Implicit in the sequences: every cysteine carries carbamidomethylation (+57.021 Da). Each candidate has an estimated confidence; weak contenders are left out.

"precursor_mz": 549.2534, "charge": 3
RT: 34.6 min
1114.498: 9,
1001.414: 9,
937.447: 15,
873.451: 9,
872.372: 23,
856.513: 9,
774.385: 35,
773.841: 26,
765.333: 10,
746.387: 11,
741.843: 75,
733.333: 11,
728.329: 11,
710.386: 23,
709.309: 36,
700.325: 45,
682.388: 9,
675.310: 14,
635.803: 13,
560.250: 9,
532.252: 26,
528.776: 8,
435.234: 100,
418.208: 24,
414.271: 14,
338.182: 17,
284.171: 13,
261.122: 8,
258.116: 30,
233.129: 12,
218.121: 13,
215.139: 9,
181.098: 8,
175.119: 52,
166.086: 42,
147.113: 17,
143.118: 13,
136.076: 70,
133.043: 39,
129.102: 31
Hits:
1. VM[Oxidation]ERLEYCNPYR: very strong
Chemical formula: C70H108N20O22S2
Monoisotopic mass: 1644.7388 Da
Share of listed intensity explained: 77%
Cleavages seen: 10 of 11
Source protein: Ferrochelatase, mitochondrial (FECH, P22830)
Residues: 287-298
Taxon: Homo sapiens
Stretches of unproven order: C8-N9
Assignments:
133.04: imm C(cam)
136.08: imm Y
175.12: y1
218.12: y3²⁺
233.13: int. PY-CO
258.12: b4-NH3²⁺
261.12: int. PY
338.18: y2
418.21: y3-NH3
435.23: y3
532.25: b4
635.80: y9²⁺
700.33: y10²⁺
709.31: y5
710.39: b6-CH4SO
741.84: y11-CH4SO²⁺
746.39: a6
765.33: y11-NH3²⁺
773.84: y11²⁺
774.39: b6
872.37: y6
873.45: b7-CH4SO
937.45: b7
1001.41: y7
1114.50: y8

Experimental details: The sample was prepared from Homo sapiens. Experimental condition: clinical group: histologically normal; time: fetal; material: ovary; extract: basic reversed-phase peptide fractionation; method: basic reversed-phase fractionation, LTQ Orbitrap Elite; fraction: 12. The enzyme used for digestion was trypsin. Fragmented by HCD.